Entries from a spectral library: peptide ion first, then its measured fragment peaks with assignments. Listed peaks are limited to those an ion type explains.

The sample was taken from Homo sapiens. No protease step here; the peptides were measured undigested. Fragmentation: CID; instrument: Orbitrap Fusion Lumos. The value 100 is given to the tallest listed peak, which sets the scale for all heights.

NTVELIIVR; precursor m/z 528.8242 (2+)
175.12 3 "y1"
188.10 2 "a2"
216.10 21 "b2"
274.19 18 "y2"
297.16 17 "b3-H2O"
315.17 14 "b3"
387.27 35 "y3"
421.28 2 "y7++"
426.20 3 "b4-H2O"
444.21 7 "b4"
500.35 32 "y4"
539.28 8 "b5-H2O"
557.29 7 "b5"
613.44 29 "y5"
652.37 7 "b6-H2O"
653.35 4 "b6-NH3"
670.38 18 "b6"
742.48 100 "y6"
783.46 13 "b7"
841.55 56 "y7"
882.53 6 "b8"
Assignment confidence: very high, 99%

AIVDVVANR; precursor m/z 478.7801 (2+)
157.13 22 "a2"
185.13 17 "b2"
284.20 11 "b3"
289.16 21 "y2"
360.20 44 "y3"
386.72 18 "y7++"
399.22 16 "b4"
459.27 63 "y4"
498.29 39 "b5"
558.34 16 "y5"
597.36 27 "b6"
668.40 22 "b7"
673.36 45 "y6"
754.42 5 "y7-H2O"
755.41 5 "y7-NH3"
772.43 100 "y7"
Assignment confidence: very high, 99%

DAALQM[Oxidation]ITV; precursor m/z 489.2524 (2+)
219.13 43 "y2"
258.11 16 "b3"
332.22 18 "y3"
371.19 24 "b4"
499.25 24 "b5"
607.31 19 "y5"
646.28 21 "b6"
720.40 14 "y6"
759.37 89 "b7"
842.41 12 "b8-H2O"
860.42 100 "b8"
Assignment confidence: very high, 99%